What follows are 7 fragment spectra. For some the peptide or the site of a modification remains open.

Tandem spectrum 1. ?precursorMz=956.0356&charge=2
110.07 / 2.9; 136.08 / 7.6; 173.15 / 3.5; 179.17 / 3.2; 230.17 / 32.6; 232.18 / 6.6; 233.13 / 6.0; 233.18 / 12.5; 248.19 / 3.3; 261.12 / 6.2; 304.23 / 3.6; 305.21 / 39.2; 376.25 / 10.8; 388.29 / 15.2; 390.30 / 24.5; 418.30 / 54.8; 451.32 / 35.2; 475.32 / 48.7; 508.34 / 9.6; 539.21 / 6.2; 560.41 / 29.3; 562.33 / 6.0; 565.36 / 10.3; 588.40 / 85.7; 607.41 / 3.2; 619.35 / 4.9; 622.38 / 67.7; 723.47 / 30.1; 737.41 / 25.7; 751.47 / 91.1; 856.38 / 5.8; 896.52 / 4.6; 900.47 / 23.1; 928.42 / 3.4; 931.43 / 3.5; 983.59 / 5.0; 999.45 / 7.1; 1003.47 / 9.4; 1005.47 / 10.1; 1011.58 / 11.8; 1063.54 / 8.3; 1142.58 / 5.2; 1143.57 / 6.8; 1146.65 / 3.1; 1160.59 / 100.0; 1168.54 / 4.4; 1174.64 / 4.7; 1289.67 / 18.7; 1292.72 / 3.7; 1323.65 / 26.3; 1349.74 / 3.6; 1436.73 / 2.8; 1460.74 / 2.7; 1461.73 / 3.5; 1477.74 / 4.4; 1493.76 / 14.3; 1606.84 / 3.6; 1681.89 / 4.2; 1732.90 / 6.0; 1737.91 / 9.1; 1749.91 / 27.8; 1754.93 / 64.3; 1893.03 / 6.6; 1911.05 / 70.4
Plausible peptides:
1. (+304.21)-LGLYPYYDGNK(+304.21) (confidence 0.90)
Fragment ions:
  136.08 imm Y
  233.13 int. YP-CO
  261.12 int. YP
  305.21 tag ion
  390.30 a1
  418.30 b1
  451.32 y1
  475.32 b2
  539.21 int. PYYD
  560.41 a3
  565.36 y2
  588.40 b3
  622.38 y3
  723.47 a4
  737.41 y4
  751.47 b4
  900.47 y5
  983.59 a6
  1011.58 b6
  1063.54 y6
  1142.58 y7-H2O
  1143.57 y7-NH3
  1146.65 a7
  1160.59 y7
  1174.64 b7
  1289.67 b8
  1323.65 y8
  1436.73 y9
  1460.74 b10
  1493.76 y10
  1911.05 p

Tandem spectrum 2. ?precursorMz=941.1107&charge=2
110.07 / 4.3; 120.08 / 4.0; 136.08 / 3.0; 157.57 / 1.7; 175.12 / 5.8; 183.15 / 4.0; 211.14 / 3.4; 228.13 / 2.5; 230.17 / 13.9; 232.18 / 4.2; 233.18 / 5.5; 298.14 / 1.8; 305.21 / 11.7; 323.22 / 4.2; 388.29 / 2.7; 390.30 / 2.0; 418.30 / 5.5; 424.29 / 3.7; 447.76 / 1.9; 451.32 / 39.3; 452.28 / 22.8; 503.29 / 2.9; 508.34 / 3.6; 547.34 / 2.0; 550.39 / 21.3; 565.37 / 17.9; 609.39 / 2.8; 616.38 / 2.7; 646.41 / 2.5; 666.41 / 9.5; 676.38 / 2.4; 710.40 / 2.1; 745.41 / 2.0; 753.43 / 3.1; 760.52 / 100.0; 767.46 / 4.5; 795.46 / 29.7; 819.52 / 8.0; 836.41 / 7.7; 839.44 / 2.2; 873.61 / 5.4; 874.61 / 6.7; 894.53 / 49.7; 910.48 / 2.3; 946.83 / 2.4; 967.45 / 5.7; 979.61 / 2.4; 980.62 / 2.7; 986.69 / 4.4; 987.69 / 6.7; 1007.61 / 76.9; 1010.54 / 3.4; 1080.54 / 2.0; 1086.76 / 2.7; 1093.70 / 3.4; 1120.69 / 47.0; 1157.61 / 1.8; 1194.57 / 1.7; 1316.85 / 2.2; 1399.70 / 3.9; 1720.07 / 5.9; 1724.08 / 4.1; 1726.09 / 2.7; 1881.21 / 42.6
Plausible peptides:
1. (+304.21)-FLTEVLIPIVK(+304.21) with an M+1 precursor (confidence 0.99)
Fragment ions:
  120.08 imm F
  183.15 int. IP-CO
  211.14 int. IP
  305.21 tag ion
  424.29 a1
  451.32 y1
  452.28 b1
  550.39 y2
  565.37 b2
  666.41 b3
  760.52 y4
  767.46 a4
  795.46 b4
  873.61 y5
  874.61 y5 M+1
  894.53 b5
  979.61 a6
  980.62 a6 M+1
  986.69 y6
  987.69 y6 M+1
  1007.61 b6
  1120.69 b7

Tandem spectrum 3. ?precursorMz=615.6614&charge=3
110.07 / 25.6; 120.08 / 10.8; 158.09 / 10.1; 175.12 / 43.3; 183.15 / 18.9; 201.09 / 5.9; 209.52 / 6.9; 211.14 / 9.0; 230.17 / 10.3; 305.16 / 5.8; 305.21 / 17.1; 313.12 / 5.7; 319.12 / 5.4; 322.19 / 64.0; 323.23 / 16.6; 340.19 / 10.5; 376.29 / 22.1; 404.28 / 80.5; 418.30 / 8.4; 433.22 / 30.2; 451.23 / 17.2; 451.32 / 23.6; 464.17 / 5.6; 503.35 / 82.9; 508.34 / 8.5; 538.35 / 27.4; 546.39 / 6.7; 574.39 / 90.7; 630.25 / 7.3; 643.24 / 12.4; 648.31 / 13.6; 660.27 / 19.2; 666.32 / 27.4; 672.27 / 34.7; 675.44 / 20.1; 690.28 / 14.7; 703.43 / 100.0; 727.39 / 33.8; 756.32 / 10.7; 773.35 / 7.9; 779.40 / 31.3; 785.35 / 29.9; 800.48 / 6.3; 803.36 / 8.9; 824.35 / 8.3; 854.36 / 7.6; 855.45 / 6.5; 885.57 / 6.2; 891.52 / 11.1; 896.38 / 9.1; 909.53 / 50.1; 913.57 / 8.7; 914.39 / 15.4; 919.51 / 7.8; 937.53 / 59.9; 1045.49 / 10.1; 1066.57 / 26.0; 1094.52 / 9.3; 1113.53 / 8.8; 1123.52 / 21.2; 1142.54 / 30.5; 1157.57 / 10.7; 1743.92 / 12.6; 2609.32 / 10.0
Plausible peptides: unknown

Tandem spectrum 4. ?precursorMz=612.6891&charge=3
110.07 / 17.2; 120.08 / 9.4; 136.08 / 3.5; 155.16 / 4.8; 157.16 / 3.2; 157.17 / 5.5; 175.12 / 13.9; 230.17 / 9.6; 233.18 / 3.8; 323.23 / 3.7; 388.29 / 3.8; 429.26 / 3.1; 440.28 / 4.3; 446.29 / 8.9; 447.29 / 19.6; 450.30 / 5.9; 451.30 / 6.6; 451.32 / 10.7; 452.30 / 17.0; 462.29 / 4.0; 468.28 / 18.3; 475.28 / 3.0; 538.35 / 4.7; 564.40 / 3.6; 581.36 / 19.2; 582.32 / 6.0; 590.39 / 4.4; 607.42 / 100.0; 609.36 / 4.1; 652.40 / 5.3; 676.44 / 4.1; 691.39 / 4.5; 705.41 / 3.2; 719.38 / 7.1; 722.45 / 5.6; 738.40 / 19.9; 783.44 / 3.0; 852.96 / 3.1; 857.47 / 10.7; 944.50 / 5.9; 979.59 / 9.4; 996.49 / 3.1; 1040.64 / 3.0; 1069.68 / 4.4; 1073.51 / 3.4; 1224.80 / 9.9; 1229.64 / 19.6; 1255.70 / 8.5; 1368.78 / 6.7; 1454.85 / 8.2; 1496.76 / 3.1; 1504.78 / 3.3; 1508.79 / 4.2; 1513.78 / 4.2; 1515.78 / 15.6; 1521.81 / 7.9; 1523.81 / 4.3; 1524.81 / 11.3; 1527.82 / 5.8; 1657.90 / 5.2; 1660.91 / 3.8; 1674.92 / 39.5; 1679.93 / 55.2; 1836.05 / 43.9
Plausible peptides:
1. (+304.21)-YIFESLGN(+0.98)K(+304.21)R (confidence 0.99)
Fragment ions:
  120.08 imm F
  136.08 imm Y
  175.12 y1
  440.28 a1
  468.28 b1
  581.36 b2
  590.39 y2-NH3
  607.42 y2
  722.45 y3
  857.47 b4
  944.50 b5
  979.59 y6
  1229.64 b8
  1255.70 y8
  1368.78 y9
  1836.05 p

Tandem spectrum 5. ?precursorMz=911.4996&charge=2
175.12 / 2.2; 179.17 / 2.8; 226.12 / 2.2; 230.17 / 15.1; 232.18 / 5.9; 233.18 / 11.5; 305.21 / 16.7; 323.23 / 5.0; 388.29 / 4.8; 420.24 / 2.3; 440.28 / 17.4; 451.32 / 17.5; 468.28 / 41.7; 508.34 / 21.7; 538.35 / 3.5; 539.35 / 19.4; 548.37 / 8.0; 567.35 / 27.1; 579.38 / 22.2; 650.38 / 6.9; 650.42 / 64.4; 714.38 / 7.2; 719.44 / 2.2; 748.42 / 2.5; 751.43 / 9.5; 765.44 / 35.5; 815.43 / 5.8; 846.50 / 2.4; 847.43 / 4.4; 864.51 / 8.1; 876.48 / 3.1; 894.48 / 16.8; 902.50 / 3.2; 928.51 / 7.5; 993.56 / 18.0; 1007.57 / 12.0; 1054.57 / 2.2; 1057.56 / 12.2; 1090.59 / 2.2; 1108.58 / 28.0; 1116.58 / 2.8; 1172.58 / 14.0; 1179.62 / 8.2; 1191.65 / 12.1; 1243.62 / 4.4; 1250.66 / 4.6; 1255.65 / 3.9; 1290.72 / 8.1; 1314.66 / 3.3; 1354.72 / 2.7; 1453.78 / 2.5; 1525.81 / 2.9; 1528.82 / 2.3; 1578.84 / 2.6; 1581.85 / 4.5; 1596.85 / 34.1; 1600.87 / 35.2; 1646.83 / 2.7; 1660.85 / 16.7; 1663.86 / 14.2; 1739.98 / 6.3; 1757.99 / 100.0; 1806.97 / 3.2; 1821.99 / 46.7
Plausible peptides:
1. (+304.21)-YVM(+15.99)TLEN(+0.98)AAGK(+304.21) (confidence 0.99)
Fragment ions:
  305.21 tag ion
  440.28 a1
  451.32 y1
  468.28 b1
  508.34 y2
  539.35 a2
  567.35 b2
  579.38 y3
  650.38 b3-CH4SO
  650.42 y4
  714.38 b3
  748.42 y5-NH3
  751.43 b4-CH4SO
  765.44 y5
  815.43 b4
  864.51 b5-CH4SO
  876.48 y6-H2O
  894.48 y6
  902.50 p-H2O++
  928.51 b5
  993.56 b6-CH4SO
  1007.57 y7
  1057.56 b6
  1108.58 b7-CH4SO
  1172.58 b7
  1179.62 b8-CH4SO
  1191.65 y9-CH4SO
  1243.62 b8
  1250.66 b9-CH4SO
  1255.65 y9
  1290.72 y10-CH4SO
  1314.66 b9
  1354.72 y10
  1821.99 p

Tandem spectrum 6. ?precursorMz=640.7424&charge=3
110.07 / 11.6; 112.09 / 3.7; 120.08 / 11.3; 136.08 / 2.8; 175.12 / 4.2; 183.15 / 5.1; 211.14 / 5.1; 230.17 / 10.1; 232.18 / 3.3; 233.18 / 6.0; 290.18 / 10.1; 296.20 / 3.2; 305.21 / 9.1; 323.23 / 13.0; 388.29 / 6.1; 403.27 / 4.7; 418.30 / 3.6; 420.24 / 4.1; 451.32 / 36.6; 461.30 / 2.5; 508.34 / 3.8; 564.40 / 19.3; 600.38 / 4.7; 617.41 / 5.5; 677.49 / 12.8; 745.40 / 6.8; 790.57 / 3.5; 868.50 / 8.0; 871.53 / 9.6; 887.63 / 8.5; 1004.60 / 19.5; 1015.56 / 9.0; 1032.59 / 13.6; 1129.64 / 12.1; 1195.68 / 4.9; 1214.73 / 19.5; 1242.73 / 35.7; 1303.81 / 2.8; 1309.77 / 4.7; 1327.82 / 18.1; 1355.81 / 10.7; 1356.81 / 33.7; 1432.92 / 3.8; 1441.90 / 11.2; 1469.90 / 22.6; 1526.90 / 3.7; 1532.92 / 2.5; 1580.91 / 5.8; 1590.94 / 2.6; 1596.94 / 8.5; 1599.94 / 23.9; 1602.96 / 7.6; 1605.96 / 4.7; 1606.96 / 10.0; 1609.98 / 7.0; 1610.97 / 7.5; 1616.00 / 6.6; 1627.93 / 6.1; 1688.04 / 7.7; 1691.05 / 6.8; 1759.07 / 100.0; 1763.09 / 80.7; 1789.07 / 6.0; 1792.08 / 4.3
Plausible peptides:
1. (+304.21)-GVRPGGGFPLLIK(+304.21) with an M+1 precursor (confidence 0.99)
Fragment ions:
  112.09 imm R-NH3
  120.08 imm F
  305.21 tag ion
  451.32 y1
  461.30 b2
  564.40 y2
  600.38 b3-NH3
  617.41 b3
  677.49 y3
  790.57 y4
  868.50 b7-NH3
  887.63 y5
  1004.60 a8
  1015.56 b8-NH3
  1032.59 b8
  1129.64 b9
  1214.73 a10
  1242.73 b10
  1327.82 a11
  1355.81 b11
  1356.81 b11 M+1

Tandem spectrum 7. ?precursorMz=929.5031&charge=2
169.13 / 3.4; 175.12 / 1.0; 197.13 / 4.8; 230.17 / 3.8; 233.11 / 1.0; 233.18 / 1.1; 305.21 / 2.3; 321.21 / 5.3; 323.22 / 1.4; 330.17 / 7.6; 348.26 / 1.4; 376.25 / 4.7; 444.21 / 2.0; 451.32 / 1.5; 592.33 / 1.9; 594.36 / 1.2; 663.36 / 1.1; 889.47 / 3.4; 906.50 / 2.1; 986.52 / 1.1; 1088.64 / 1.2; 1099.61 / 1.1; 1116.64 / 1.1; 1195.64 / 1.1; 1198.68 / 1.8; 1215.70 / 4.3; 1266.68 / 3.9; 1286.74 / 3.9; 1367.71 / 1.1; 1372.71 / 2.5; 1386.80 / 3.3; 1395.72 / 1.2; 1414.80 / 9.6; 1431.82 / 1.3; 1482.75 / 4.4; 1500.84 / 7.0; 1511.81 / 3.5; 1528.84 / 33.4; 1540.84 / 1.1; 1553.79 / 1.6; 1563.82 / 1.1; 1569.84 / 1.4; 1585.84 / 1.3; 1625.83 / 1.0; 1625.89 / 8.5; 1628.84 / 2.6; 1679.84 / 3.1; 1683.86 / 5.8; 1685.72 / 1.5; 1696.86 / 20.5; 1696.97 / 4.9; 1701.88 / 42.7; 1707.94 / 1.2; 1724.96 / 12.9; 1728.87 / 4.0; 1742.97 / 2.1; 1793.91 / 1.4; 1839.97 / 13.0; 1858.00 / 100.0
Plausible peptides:
1. (+304.21)-ASEASRPLVAQNPVD (confidence 0.99)
Fragment ions:
  233.11 y2
  305.21 tag ion
  330.17 y3
  348.26 a1
  376.25 b1
  444.21 y4
  592.33 b3
  663.36 b4
  889.47 b6-NH3
  906.50 b6
  986.52 b7-NH3
  1088.64 a8
  1099.61 b8-NH3
  1116.64 b8
  1195.64 y11
  1198.68 b9-NH3
  1215.70 b9
  1266.68 y12
  1286.74 b10
  1386.80 a11
  1395.72 y13
  1414.80 b11
  1482.75 y14
  1500.84 a12
  1511.81 b12-NH3
  1528.84 b12
  1625.89 b13
  1696.97 a14
  1707.94 b14-NH3
  1724.96 b14
  1858.00 p

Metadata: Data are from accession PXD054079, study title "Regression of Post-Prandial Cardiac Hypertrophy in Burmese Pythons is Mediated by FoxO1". Species of origin: Python bivittatus. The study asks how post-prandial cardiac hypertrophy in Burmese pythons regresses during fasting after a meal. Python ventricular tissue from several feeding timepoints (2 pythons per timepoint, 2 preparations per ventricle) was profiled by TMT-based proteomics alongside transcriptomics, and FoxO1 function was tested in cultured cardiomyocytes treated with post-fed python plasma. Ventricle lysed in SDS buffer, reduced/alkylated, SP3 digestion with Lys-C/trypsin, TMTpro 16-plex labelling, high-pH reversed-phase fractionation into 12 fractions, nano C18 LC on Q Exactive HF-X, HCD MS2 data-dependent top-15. Protein cleavage by trypsin. Measured on Q Exactive HF-X. The software merged each recognised isotope cluster into one peak at charge 1.